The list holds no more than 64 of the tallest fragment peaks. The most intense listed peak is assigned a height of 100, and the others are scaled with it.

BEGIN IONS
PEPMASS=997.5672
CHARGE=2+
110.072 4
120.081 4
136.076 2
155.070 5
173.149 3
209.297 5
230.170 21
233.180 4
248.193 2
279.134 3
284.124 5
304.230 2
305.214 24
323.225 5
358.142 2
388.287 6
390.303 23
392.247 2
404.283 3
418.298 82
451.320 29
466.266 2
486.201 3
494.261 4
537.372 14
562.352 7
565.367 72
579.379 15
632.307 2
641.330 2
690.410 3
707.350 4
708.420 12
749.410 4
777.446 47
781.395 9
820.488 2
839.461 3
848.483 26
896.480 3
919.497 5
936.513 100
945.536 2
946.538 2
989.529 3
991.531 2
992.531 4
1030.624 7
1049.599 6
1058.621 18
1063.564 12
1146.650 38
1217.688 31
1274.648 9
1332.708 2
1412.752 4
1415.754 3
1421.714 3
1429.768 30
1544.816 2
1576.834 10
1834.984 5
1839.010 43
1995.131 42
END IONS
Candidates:
#1 [TMTpro]-LFPDAPLPMEQK[TMTpro]: very high
Modified residues: a TMTpro tag on the N-terminus and a TMTpro tag on K12
Theoretical neutral mass: 1993.1204 Da
Error: -0.3 ppm
Protein: Interleukin enhancer-binding factor 3 isoform X1 (ILF3, A0A9F3QTR3)
Position in protein: 595-606
Precursor neutral mass: 1993.120 Da
Residues whose order the peaks leave open: none
Peak annotations:
  936.513 y5
  418.298 b1
  565.367 b2
  777.446 b4
  1146.650 y7
  1217.688 y8
  1429.768 y10
  451.320 y1
  848.483 b5
  305.214 tag ion
  390.303 a1
  1058.621 b7
  579.379 y2
  537.372 a2
  708.420 y3
  1576.834 y11
  562.352 y2-NH3
  1030.624 a7
  1049.599 y6
  284.124 internal PDA
  494.261 internal PDAPL
  120.081 immonium F
  1412.752 y10-NH3
  839.461 y4
  690.410 y3-H2O
  486.201 internal PMEQ
  1415.754 b10
  946.538 b6 M+1
  945.536 b6
  1332.708 y9
  358.142 internal PME
  820.488 a5

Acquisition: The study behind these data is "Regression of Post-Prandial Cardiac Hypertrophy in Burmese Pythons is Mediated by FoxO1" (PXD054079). The analysed material came from Python bivittatus. Conditions of this sample: material: heart ventricle tissue; mixed: pooled feeding timepoints (TMT multiplex). Digestion: trypsin. Spectra were acquired on Q Exactive HF-X. Fragments with a clear isotope pattern were recalculated as singly charged ions.